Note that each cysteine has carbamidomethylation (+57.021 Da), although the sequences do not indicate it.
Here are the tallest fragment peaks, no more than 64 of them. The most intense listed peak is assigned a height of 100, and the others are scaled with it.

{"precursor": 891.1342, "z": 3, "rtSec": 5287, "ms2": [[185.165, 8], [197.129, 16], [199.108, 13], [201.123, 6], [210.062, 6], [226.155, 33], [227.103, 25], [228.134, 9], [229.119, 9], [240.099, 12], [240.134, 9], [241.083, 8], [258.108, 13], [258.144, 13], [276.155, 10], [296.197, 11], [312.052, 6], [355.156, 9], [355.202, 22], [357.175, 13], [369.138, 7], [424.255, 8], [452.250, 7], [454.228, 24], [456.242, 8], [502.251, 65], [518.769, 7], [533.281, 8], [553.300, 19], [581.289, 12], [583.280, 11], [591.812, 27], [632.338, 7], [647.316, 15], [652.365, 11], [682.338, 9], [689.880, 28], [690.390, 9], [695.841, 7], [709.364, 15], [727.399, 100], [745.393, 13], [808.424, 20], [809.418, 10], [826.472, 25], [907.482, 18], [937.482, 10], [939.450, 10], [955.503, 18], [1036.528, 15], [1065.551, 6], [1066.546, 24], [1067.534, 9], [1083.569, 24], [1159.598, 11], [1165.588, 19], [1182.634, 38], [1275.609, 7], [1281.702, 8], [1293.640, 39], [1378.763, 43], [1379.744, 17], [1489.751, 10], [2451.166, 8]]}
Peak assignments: y6 727.40, y4 502.25, y12 1378.76, b11 1293.64, y10 1182.63, KP internal 226.16, y12²⁺ 689.88, y10²⁺ 591.81, b2 227.10, y7 826.47, y9 1083.57, y9-NH3 1066.55, PEQV internal 454.23, b3 355.20, b7 808.42, b10 1165.59, a5 553.30, y8 955.50, b8 907.48, PV internal 197.13, b6 709.36, b11²⁺ 647.32, b9 1036.53, y2-H2O 258.14, EQ internal 258.11, EQV internal 357.18, a2 199.11, b13²⁺ 745.39, b5 581.29, EQ-H2O internal 240.10, b10²⁺ 583.28, PVVQEV internal 652.37, PVV internal 296.20, b13 1489.75, y2 276.16, y8-H2O 937.48, y14-H2O²⁺ 809.42, PEQVVE internal 682.34, QV internal 228.13, VE internal 229.12, y11 1281.70, a4 424.26, EQVV internal 456.24, y9-H2O²⁺ 533.28, b12²⁺ 695.84, b4 452.25, b9²⁺ 518.77, b11-H2O 1275.61, VE-CO internal 201.12, y9-H2O 1065.55
Interpretation: PEKPEQVVEEQPVVQEVPKPEEK (99%)
Modified residues: none | Theoretical neutral mass: 2670.3752 Da | Precursor error: +2.1 ppm | Backbone bonds with an ion: 18 of 22 | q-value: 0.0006 | Protein match: Nucleolar protein 16 (CELE_F49E2.5, A0A4V0IKJ7) | Position in protein: 584-606 | Residues the ladder does not order: P1-E2, P18-K19, P20-E21, E22-K23

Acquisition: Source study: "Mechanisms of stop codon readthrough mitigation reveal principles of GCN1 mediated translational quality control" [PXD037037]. Organisms in this study: Caenorhabditis elegans and Homo sapiens. The peptides come from proteins digested with trypsin. The instrument in this experiment was Q Exactive HF; ions were fragmented by HCD.